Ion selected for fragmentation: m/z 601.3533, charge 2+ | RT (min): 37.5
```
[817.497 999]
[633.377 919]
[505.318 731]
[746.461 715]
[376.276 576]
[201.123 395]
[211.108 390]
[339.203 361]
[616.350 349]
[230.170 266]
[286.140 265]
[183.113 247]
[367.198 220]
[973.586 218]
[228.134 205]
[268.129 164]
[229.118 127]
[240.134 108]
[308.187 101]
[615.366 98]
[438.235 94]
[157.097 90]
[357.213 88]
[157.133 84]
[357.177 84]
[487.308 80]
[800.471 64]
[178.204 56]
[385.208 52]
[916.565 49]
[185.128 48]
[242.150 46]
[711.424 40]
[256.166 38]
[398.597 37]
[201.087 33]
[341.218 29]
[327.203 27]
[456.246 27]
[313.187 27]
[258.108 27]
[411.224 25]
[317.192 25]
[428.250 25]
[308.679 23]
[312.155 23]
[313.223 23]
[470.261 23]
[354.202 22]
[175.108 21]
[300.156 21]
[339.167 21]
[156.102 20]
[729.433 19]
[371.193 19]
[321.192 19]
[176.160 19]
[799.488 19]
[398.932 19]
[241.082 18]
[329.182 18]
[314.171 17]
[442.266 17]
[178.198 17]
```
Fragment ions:
  376.276 y1
  505.318 y2
  633.377 y3
  746.461 y4
  817.497 y5
  916.565 y6
  973.586 y7
  229.118 b2
  286.140 b3
  385.208 b4
  456.246 b5
  487.308 y2-H2O
  615.366 y3-H2O
  616.350 y3-NH3
  729.433 y4-NH3
  799.488 y5-H2O
  800.471 y5-NH3
  211.108 b2-H2O
  268.129 b3-H2O
  367.198 b4-H2O
  438.235 b5-H2O
  201.123 a2
  357.213 a4
  428.250 a5
  157.097 int(VG)
  157.133 int(AL-CO)
  185.128 int(AL)
  228.134 int(GVA)
  242.150 int(LQ)
  256.166 int(VGV)
  258.108 int(QE)
  313.187 int(ALQ)
  327.203 int(VGVA)
  341.218 int(GVAL)
  371.193 int(LQE)
  230.170 tag ion
Proposed sequence: EVGVALQEK[TMT6plex]
Chance of being right: 0.99
Other candidates: -
Modifications: a TMT 6/10/11-plex tag on K9
Formula: C50[13C]4H93N12[15N]O17
Calculated monoisotopic mass: 1200.6917 Da
Precursor error: +0.3 ppm
Share of listed intensity explained: 84%
Cleavages seen: 7 of 8
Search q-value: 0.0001
From protein: Aldo-keto reductase family 1 member B1 (Akr1b1, P45376)
Location: 54-62
Taxon: Mus musculus
Measured neutral mass: 1200.692 Da
Residues the ladder does not order: E1-V2

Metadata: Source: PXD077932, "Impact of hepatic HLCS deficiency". Derived from Mus musculus. Conditions of this sample: run type: fraction series; material: liver; genotype: Hlcs floxed; time: 24 h fasted; tmt mix: eGFP-injected control and iCre-injected Hlcs liver knockout; fraction: 10. The enzyme used for digestion was trypsin. MS instrument: Orbitrap Fusion Lumos | fragmentation: HCD.